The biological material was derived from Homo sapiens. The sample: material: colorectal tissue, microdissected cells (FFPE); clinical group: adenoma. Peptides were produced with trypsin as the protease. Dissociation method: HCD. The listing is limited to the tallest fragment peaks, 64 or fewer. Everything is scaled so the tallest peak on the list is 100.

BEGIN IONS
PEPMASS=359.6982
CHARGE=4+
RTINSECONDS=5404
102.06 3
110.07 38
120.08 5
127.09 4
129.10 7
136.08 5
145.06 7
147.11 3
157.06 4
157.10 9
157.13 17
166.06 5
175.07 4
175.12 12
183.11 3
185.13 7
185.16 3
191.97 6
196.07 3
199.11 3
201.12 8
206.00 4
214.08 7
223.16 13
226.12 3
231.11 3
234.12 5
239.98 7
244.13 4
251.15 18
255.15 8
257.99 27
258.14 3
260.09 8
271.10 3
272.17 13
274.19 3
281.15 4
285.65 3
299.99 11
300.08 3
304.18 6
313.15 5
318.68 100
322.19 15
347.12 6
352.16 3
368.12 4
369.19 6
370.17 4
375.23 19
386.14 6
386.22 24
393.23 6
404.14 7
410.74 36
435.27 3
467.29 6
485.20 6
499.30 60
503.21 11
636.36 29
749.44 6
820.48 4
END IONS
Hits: {"VGSSGDIALHINPR": "99%"}
Modified residues: none
Chemical formula: C61H102N20O20
Precursor error: +4.0 ppm
Share of listed intensity explained: 76%
Cleavages seen: 10 of 13
Taxon: Homo sapiens
Order not fixed by the main ion series: V1-G2, S4-D6
Interpreted peaks:
318.68  y5++
499.30  y4
110.07  H immonium
410.74  y7++
636.36  y5
386.22  y3
375.23  y6++
251.15  internal LH
157.13  internal IA-CO
322.19  internal ALH
272.17  y2
223.16  internal LH-CO
175.12  y1
503.21  b6
157.10  b2
260.09  internal SGD
255.15  y2-NH3
145.06  internal GS
129.10  a2
185.13  internal IA
749.44  y6
485.20  b6-H2O
347.12  internal SSGD
467.29  y8++
369.19  y3-NH3
313.15  b4-H2O
175.07  internal SS
244.13  b3
157.06  internal SS-H2O
820.48  y7
370.17  b5-H2O
435.27  internal IALH
226.12  b3-H2O